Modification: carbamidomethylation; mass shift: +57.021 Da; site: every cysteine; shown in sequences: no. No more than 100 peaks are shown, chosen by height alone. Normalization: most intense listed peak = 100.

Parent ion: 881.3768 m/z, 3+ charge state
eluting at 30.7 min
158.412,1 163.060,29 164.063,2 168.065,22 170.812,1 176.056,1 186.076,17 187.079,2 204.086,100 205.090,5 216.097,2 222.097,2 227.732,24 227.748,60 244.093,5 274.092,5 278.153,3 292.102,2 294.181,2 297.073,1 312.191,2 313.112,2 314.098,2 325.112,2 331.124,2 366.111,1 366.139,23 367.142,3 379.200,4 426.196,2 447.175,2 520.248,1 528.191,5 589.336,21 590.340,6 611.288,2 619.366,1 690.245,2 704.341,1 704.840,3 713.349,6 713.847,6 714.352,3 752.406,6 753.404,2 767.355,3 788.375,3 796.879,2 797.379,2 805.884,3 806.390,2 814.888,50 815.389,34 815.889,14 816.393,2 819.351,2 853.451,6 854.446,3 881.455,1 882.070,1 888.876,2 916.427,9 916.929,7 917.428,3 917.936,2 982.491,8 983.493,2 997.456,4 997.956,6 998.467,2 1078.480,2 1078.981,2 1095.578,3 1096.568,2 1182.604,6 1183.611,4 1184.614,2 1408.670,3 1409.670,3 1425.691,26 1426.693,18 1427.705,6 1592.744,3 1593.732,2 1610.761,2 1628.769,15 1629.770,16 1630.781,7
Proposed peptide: NESLETYPLTMK plus an N-glycan near 1216 Da; its composition is open
Certainty: 90%
Assigned peaks: 204.086 HexNAc, 814.888 Y1++, 815.389 Y1++ isotope, 1425.691 Y0, 366.139 HexHexNAc, 168.065 HexNAc-2H2O, 589.336 y5, 1426.693 Y0 isotope, 186.076 HexNAc-H2O, 1629.770 Y1 isotope, 1628.769 Y1, 815.889 Y1++ 2nd isotope, 916.427 Y2++, 982.491 y8, 1630.781 Y1 2nd isotope, 916.929 Y2++ isotope, 752.406 y6, 713.349 Y0++, 1427.705 Y0 2nd isotope, 590.340 y5 isotope, 1182.604 y10, 713.847 Y0++ isotope, 853.451 y7, 997.956 Y3++ isotope, 244.093 b2, 205.090 HexNAc isotope, 528.191 Hex2HexNAc, 1183.611 y10 isotope, 997.456 Y3++, 379.200 y3, 367.142 HexHexNAc isotope, 278.153 y2, 1095.578 y9, 714.352 Y0++ 2nd isotope, 917.428 Y2++ 2nd isotope, 313.112 b3-H2O, 611.288 Y2+++, 983.493 y8 isotope, 753.404 y6 isotope, 1184.614 y10 2nd isotope, 1078.480 Y4++, 816.393 Y1++ 3rd isotope, 1078.981 Y4++ isotope, 312.191 int. PLT, 819.351 b7-H2O, 917.936 Y2++ 3rd isotope, 294.181 int. PLT-H2O, 187.079 HexNAc-H2O isotope, 331.124 b3, 216.097 a2, 426.196 b4-H2O, 314.098 b3-NH3

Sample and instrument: The digestion used trypsin. The fragmentation method was HCD.